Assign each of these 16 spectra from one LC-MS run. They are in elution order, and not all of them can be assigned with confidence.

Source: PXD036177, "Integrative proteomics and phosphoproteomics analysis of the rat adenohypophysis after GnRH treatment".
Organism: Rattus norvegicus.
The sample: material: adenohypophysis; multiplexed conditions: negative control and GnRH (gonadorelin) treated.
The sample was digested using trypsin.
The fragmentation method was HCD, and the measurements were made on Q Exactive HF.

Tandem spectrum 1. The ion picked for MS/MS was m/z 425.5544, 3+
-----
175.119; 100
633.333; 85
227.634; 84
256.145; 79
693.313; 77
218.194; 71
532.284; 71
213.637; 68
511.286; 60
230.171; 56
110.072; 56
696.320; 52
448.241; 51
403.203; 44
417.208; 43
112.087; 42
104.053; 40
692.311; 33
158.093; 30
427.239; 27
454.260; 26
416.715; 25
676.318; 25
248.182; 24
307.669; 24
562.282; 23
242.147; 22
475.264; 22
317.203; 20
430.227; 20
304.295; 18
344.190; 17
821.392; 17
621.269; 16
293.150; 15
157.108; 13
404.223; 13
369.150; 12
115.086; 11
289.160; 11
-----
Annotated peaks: 175.119 -> y1; 633.333 -> y6; 227.634 -> b2++; 256.145 -> b3++; 532.284 -> y5; 511.286 -> b3; 230.171 -> intact tag; 110.072 -> imm(H); 112.087 -> imm(R-NH3); 104.053 -> imm(M); 158.093 -> y1-NH3; 454.260 -> b2; 475.264 -> y4; 317.203 -> b1; 821.392 -> y8; 157.108 -> y1-H2O; 404.223 -> y3
Plausible peptides: {"[TMT6plex]-SHGMTGAQTR": 0.99}
Elemental formula: C48[13C]4H88N17[15N]O17S; Calculated monoisotopic mass: 1273.6400 Da

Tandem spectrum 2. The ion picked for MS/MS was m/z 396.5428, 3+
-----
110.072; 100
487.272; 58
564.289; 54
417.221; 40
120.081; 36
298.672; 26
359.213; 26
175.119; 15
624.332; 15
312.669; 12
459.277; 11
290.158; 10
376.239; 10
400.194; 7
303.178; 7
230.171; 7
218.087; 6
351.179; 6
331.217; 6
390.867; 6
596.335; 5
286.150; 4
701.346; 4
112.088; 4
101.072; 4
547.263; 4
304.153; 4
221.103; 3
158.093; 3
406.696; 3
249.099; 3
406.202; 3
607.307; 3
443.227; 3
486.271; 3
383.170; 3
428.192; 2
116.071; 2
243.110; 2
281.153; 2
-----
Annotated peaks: 110.072 -> imm(H); 487.272 -> b2; 564.289 -> y4; 417.221 -> y3; 120.081 -> imm(F); 359.213 -> b1; 175.119 -> y1; 624.332 -> b3; 312.669 -> b3++; 459.277 -> a2; 400.194 -> y3-NH3; 303.178 -> y2; 230.171 -> intact tag; 351.179 -> y5++; 331.217 -> a1; 390.867 -> precursor-NH3+++; 596.335 -> a3; 286.150 -> y2-NH3; 701.346 -> y5; 112.088 -> imm(R-NH3); 101.072 -> imm(Q); 547.263 -> y4-NH3; 304.153 -> b3-NH3++; 158.093 -> y1-NH3; 406.696 -> y6-NH3++; 607.307 -> b3-NH3; 443.227 -> b5++; 243.110 -> int(NQ)
Plausible peptides: {"[TMT6plex]-EQHFNQR": 0.99}
Elemental formula: C48[13C]4H79N16[15N]O15; Calculated monoisotopic mass: 1186.6046 Da; Species: Rattus norvegicus

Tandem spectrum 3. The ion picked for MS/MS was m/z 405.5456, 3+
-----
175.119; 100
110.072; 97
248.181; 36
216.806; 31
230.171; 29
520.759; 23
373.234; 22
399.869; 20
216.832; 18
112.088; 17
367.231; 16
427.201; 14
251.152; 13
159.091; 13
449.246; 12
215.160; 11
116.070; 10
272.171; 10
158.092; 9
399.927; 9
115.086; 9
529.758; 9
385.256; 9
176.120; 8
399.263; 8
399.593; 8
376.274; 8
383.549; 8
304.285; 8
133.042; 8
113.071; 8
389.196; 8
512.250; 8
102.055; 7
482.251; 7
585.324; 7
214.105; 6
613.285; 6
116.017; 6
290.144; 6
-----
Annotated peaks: 175.119 -> y1; 110.072 -> imm(H); 230.171 -> intact tag; 520.759 -> b6++; 399.869 -> precursor-NH3+++; 112.088 -> imm(R-NH3); 427.201 -> y3; 251.152 -> b2++; 159.091 -> imm(W); 158.092 -> y1-NH3; 512.250 -> b6-NH3++; 585.324 -> b3-NH3; 214.105 -> y3++; 613.285 -> y4; 290.144 -> y2
Plausible peptides: {"[TMT6plex]-RDTWHDR": 0.98}
Elemental formula: C49[13C]4H80N17[15N]O15; Calculated monoisotopic mass: 1213.6155 Da

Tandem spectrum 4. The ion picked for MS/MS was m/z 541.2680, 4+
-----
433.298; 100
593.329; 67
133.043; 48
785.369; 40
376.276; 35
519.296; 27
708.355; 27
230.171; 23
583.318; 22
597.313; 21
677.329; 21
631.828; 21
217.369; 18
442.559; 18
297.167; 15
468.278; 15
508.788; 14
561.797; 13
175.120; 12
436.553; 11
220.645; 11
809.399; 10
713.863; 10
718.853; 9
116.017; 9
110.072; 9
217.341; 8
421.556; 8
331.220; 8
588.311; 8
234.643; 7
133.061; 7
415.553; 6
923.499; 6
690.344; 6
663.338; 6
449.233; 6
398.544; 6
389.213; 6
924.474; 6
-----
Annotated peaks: 433.298 -> y2; 593.329 -> y3; 133.043 -> imm(C(cam)); 785.369 -> b12++; 376.276 -> y1; 708.355 -> y4; 230.171 -> intact tag; 597.313 -> b9++; 677.329 -> b10++; 297.167 -> y3++; 468.278 -> b2; 561.797 -> b8++; 809.399 -> y5; 718.853 -> b11-H2O++; 110.072 -> imm(H); 331.220 -> b1; 588.311 -> b9-H2O++; 234.643 -> b2++; 690.344 -> y4-H2O; 398.544 -> b9+++
Plausible peptides: {"[TMT6plex]-THTGERPNAC[Carbamidomethyl]TDC[Carbamidomethyl]GK[TMT6plex]": 0.99}
Elemental formula: C81[13C]8H146N26[15N]2O30S2; Calculated monoisotopic mass: 2161.0410 Da; Species: Rattus norvegicus

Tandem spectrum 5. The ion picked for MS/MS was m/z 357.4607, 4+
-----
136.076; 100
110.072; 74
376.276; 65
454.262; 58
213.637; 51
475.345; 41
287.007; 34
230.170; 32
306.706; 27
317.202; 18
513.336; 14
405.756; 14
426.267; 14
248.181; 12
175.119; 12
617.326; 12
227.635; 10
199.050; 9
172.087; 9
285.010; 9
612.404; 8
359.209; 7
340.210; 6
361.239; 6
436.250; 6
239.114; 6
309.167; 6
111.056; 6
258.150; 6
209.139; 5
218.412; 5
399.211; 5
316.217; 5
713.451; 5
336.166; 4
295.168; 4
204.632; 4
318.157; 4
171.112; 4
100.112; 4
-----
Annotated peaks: 136.076 -> imm(Y); 110.072 -> imm(H); 376.276 -> y1; 454.262 -> b2; 475.345 -> y2; 230.170 -> intact tag; 306.706 -> y3++; 317.202 -> b1; 405.756 -> y5++; 426.267 -> a2; 617.326 -> b3; 227.635 -> b2++; 612.404 -> y3; 436.250 -> b2-H2O; 239.114 -> int(TH); 309.167 -> b3++; 399.211 -> b5-H2O++; 713.451 -> y4; 336.166 -> int(PTH); 318.157 -> int(PTH-H2O)
Plausible peptides: {"[TMT6plex]-SHYPTHVK[TMT6plex]": 0.99}
Elemental formula: C60[13C]8H105N15[15N]2O16; Calculated monoisotopic mass: 1425.8134 Da

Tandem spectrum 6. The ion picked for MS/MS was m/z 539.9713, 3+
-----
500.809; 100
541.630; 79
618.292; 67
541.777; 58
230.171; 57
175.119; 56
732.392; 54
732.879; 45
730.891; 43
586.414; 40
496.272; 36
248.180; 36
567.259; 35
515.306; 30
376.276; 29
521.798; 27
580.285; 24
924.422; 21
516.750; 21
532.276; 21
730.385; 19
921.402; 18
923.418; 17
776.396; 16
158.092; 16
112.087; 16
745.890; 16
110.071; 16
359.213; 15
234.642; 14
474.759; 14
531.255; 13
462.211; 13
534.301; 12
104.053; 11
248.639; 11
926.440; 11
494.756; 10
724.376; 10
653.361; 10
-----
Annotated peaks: 500.809 -> y7++; 618.292 -> b4; 230.171 -> intact tag; 586.414 -> y3; 376.276 -> y1; 516.750 -> b8++; 112.087 -> imm(R-NH3); 359.213 -> b1
Plausible peptides: {"[TMT6plex]-EGSDSGNRPIK[TMT6plex]": 0.90}
Elemental formula: C62[13C]8H118N18[15N]2O23; Calculated monoisotopic mass: 1616.8888 Da

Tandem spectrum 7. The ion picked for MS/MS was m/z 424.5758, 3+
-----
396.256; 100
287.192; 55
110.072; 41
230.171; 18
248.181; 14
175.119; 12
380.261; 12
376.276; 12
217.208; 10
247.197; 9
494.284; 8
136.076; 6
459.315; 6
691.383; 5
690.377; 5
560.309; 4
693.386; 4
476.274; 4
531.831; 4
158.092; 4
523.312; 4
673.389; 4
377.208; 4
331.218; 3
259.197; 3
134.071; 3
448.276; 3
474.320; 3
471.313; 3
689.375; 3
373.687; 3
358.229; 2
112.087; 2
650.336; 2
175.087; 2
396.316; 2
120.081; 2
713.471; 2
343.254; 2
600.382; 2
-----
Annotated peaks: 230.171 -> intact tag; 376.276 -> y1; 459.315 -> y2-CH4SO; 476.274 -> b2; 523.312 -> y2; 377.208 -> b1; 448.276 -> a2; 650.336 -> b4
Plausible peptides: {"[TMT6plex]-M[Oxidation]VSSVM[Oxidation]K[TMT6plex]": 0.90}
Elemental formula: C48[13C]8H100N10[15N]2O16S2; Calculated monoisotopic mass: 1270.7031 Da

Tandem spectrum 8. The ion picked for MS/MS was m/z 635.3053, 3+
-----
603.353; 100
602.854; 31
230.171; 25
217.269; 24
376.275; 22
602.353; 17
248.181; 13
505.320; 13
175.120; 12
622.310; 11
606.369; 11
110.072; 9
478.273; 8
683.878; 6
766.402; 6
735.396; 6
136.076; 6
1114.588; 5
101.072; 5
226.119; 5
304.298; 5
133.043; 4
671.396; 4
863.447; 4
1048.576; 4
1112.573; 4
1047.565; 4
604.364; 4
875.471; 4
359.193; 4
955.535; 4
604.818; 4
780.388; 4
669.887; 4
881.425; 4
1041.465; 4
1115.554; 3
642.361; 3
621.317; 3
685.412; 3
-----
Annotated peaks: 230.171 -> intact tag; 376.275 -> y1; 505.320 -> y2; 622.310 -> b4; 606.369 -> y3; 766.402 -> y4; 735.396 -> b5; 101.072 -> imm(Q); 133.043 -> imm(C(cam)); 671.396 -> b5-CH4SO; 863.447 -> b6; 881.425 -> y5; 1041.465 -> y6
Plausible peptides: {"[TMT6plex]-GM[Oxidation]TSLQC[Carbamidomethyl]DC[Carbamidomethyl]TEK[TMT6plex]": 0.99}
Elemental formula: C70[13C]8H132N18[15N]2O28S3; Calculated monoisotopic mass: 1902.8891 Da; Species: Rattus norvegicus

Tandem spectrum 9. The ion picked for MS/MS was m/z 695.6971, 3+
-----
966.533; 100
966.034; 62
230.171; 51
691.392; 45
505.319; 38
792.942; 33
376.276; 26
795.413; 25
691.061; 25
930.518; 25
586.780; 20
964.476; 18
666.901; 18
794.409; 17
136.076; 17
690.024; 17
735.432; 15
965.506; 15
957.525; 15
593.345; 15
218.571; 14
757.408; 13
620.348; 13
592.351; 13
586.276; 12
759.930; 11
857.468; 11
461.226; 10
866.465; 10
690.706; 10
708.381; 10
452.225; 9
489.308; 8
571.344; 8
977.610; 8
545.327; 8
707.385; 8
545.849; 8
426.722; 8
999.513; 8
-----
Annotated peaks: 230.171 -> intact tag; 376.276 -> y1; 690.024 -> precursor-NH3+++; 545.327 -> b5++
Plausible peptides: {"[TMT6plex]-EK[TMT6plex]PFEC[Carbamidomethyl]NEC[Carbamidomethyl]GK[TMT6plex]": 0.60}

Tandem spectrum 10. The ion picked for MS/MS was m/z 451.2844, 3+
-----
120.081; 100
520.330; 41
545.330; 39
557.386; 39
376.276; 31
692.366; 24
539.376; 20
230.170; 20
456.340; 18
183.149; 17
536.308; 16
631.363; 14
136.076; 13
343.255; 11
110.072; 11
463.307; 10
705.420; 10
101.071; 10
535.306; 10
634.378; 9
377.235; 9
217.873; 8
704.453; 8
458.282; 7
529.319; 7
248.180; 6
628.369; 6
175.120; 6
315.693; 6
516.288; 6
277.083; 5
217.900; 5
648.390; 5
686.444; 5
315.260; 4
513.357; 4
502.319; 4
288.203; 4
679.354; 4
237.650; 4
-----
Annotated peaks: 120.081 -> imm(F); 520.330 -> y3; 557.386 -> b3; 376.276 -> y1; 539.376 -> b3-H2O; 230.170 -> intact tag; 456.340 -> b2; 631.363 -> y4-NH3; 343.255 -> b1; 463.307 -> y2; 101.071 -> imm(Q); 704.453 -> b4; 315.693 -> y4-H2O++; 648.390 -> y4; 686.444 -> b4-H2O; 315.260 -> a1; 502.319 -> y3-H2O
Plausible peptides: {"[TMT6plex]-ILTFQGSK[TMT6plex]": 0.99}
Elemental formula: C57[13C]8H108N12[15N]2O16; Calculated monoisotopic mass: 1350.8277 Da

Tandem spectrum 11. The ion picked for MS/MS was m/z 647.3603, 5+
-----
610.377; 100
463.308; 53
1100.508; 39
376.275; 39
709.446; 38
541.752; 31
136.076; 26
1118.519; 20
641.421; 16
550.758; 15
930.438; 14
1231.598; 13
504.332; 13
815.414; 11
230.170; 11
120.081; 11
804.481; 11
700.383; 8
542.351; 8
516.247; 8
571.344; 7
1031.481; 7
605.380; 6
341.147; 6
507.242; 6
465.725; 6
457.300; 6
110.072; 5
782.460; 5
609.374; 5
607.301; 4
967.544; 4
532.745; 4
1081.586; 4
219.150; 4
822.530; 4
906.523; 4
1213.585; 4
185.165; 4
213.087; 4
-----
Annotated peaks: 376.275 -> y1; 136.076 -> imm(Y); 641.421 -> b4; 504.332 -> y2; 230.170 -> intact tag; 804.481 -> b5; 542.351 -> b3; 605.380 -> y3; 341.147 -> int(PDQ); 967.544 -> b6; 1081.586 -> b7; 906.523 -> y13++
Plausible peptides: {"[TMT6plex]-AIQVYYNPDQPPK[TMT6plex]PGMIEGATQK[TMT6plex]": 0.90}
Elemental formula: C138[13C]12H237N32[15N]3O41S; Calculated monoisotopic mass: 3231.7571 Da; Species: Rattus norvegicus
Apparently also in the isolation window: [TMT6plex]-NLNEDDTSLVFSK[TMT6plex], charge 3, m/z 647.35; its peaks: 457.300 -> b2; 463.308 -> y2; 610.377 -> y3; 700.383 -> b4; 709.446 -> y4; 815.414 -> b5; 822.530 -> y5; 930.438 -> b6; 1031.481 -> b7; 1118.519 -> b8; 1231.598 -> b9

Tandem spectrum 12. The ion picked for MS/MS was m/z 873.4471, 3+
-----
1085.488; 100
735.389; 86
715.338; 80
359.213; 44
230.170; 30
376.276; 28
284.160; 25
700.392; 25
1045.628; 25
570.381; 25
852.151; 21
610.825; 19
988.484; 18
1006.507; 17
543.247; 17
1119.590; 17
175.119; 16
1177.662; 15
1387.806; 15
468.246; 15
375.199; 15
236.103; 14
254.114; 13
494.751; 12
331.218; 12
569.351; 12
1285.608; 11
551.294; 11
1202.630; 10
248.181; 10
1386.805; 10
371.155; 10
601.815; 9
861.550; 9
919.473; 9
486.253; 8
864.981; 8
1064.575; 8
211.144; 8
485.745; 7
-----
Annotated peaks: 1085.488 -> y10; 735.389 -> b5; 715.338 -> y6; 230.170 -> intact tag; 1006.507 -> b8; 543.247 -> y10++; 1119.590 -> b9; 175.119 -> y1; 375.199 -> y3; 1285.608 -> y12; 1202.630 -> b10-H2O; 371.155 -> int(PGTD); 919.473 -> b7; 211.144 -> int(LP)
Plausible peptides: {"[TMT6plex]-YDVGAPSSITISLPGTDPQDAER": 0.90}
Elemental formula: C110[13C]4H181N28[15N]O41; Calculated monoisotopic mass: 2617.3074 Da; Species: Rattus norvegicus
Apparently also in the isolation window: [TMT6plex]-EPLMPSPQFIK[TMT6plex], charge 2, m/z 873.01; its peaks: 376.276 -> y1; 569.351 -> b3; 700.392 -> b4; 1045.628 -> y7; 1386.805 -> y10

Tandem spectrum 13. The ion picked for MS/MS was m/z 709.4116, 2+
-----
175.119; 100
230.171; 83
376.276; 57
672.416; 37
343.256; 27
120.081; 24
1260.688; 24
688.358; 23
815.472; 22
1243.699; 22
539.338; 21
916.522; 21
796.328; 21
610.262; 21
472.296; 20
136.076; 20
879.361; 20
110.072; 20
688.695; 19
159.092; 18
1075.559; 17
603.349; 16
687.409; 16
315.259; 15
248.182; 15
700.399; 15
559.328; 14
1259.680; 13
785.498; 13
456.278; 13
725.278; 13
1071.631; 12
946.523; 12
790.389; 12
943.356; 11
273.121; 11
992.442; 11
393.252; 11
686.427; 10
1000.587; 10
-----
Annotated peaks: 175.119 -> y1; 230.171 -> intact tag; 343.256 -> b1; 815.472 -> b5; 1243.699 -> b9; 916.522 -> b6; 472.296 -> b2; 1075.559 -> y9; 603.349 -> y5; 315.259 -> a1; 700.399 -> precursor-H2O++; 946.523 -> y8; 273.121 -> y2-NH3; 686.427 -> b4
Plausible peptides: {"[TMT6plex]-LETLETIVDR": 0.99}
Elemental formula: C59[13C]4H109N14[15N]O21; Calculated monoisotopic mass: 1416.8027 Da; Species: Rattus norvegicus

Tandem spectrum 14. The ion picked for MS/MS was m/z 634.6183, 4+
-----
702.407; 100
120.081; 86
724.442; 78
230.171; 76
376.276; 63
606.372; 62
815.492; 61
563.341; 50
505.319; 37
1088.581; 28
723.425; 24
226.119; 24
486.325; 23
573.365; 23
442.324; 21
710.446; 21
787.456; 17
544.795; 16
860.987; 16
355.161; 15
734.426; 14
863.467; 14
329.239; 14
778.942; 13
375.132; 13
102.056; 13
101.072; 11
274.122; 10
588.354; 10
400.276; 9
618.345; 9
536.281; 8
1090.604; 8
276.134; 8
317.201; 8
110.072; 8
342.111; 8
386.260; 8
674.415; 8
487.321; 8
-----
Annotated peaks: 702.407 -> b4; 120.081 -> imm(F); 724.442 -> b8++; 230.171 -> intact tag; 376.276 -> y1; 606.372 -> y3; 815.492 -> b5; 505.319 -> y2; 1088.581 -> y7; 723.425 -> y8++; 226.119 -> int(PQ); 486.325 -> int(QK[TMT6plex]); 573.365 -> b3; 442.324 -> b2; 787.456 -> y9++; 544.795 -> y7++; 860.987 -> y10++; 355.161 -> int(PQE); 734.426 -> y4; 863.467 -> y5; 329.239 -> b1; 778.942 -> y9-NH3++; 102.056 -> imm(E); 101.072 -> imm(Q); 588.354 -> y3-H2O; 536.281 -> y7-NH3++; 276.134 -> int(FQ); 674.415 -> a4
Plausible peptides: {"[TMT6plex]-VLMEIFQK[TMT6plex]PQEQTEK[TMT6plex]": 0.99}
Elemental formula: C106[13C]12H194N23[15N]3O32S; Calculated monoisotopic mass: 2534.4387 Da; Species: Rattus norvegicus

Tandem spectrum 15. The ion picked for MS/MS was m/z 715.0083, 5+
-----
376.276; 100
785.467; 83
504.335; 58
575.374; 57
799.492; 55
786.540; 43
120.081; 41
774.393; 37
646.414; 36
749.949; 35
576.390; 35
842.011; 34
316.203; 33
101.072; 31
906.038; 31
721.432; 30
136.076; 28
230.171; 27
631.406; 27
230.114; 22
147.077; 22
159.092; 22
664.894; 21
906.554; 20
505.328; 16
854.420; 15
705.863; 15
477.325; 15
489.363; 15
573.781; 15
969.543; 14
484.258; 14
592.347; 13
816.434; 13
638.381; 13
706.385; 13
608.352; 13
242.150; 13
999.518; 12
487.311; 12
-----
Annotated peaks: 376.276 -> y1; 785.467 -> b10++; 504.335 -> y2; 575.374 -> y3; 646.414 -> y4; 749.949 -> b9++; 842.011 -> b11++; 101.072 -> imm(Q); 906.038 -> b12++; 721.432 -> b8++; 230.171 -> intact tag; 230.114 -> int(QT); 664.894 -> b7++; 608.352 -> b6++; 242.150 -> int(LQ); 487.311 -> y2-NH3
Plausible peptides: {"[TMT6plex]-LQEK[TMT6plex]EELIGALQTQLSQTQAEQAAQK[TMT6plex]": 0.90}
Elemental formula: C146[13C]12H267N38[15N]3O51; Calculated monoisotopic mass: 3569.9873 Da; Species: Rattus norvegicus

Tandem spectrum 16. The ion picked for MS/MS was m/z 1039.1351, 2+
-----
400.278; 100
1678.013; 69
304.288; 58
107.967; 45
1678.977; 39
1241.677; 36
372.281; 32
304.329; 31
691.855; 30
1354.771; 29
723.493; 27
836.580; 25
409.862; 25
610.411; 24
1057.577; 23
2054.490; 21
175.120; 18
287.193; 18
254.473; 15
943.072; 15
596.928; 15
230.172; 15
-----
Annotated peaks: 400.278 -> b2; 1678.013 -> y16; 1241.677 -> y12; 372.281 -> a2; 1354.771 -> y13; 723.493 -> b5; 836.580 -> b6; 610.411 -> b4; 1057.577 -> y10; 175.120 -> y1; 287.193 -> b1; 230.172 -> intact tag
Plausible peptides: {"[TMT6plex]-GLPLILAINSPATAEVIR": 0.90}
Elemental formula: C92[13C]4H166N23[15N]O26; Calculated monoisotopic mass: 2076.2510 Da; Species: Rattus norvegicus